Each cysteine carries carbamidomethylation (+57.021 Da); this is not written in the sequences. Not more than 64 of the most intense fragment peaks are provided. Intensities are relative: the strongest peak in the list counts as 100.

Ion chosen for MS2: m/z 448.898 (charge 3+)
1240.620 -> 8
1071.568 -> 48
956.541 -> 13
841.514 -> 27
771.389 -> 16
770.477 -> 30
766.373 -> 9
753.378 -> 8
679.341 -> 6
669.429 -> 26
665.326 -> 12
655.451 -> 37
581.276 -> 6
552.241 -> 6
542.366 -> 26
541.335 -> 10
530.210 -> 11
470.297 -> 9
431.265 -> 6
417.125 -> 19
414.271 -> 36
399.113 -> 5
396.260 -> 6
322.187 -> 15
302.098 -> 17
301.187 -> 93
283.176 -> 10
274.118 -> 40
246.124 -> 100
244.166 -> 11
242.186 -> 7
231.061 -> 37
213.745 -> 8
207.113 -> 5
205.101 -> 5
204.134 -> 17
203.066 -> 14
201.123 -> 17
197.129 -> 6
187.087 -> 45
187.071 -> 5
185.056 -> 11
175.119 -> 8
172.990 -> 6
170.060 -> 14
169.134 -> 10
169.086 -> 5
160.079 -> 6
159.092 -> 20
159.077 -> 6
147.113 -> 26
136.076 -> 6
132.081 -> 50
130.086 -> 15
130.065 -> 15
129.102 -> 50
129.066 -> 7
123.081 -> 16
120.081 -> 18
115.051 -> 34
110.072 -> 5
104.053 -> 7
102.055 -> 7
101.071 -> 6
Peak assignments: 147.113 -> y1 +K | 204.134 -> y2 +G | 301.187 -> y3 +P | 414.271 -> y4 +L | 542.366 -> y5 +K | 655.451 -> y6 +L | 770.477 -> y7 +D | 841.514 -> y8 +A | 956.541 -> y9 +D | 1071.568 -> y10 +D | 274.118 -> b2 +SW | 129.102 -> y1-H2O | 130.086 -> y1-NH3 | 283.176 -> y3-H2O | 396.260 -> y4-H2O | 1240.620 -> y11-NH3 | 246.124 -> a2 | 159.077 -> int. DA-CO | 187.071 -> int. DA | 203.066 -> int. DD-CO | 231.061 -> int. DD | 242.186 -> int. LK | 302.098 -> int. DDA | 417.125 -> int. DDAD | 470.297 -> int. DLKL | 159.092 -> immonium W
Match: SWDDADLKLPGK
Match confidence: very strong, 99%
Modified residues: none; Molecular formula: C60H93N15O20; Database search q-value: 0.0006; Neutral mass: 1343.672 Da

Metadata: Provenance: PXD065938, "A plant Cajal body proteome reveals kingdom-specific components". In terms of species, the sample is from Nicotiana benthamiana. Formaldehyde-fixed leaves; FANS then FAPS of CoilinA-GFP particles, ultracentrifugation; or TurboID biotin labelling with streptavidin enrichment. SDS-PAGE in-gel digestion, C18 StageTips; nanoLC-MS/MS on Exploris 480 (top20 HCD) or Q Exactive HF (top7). Protein digestion was performed with trypsin. The peak lists were processed by MaxQuant, which moves fragments of known charge to their 1+ m/z.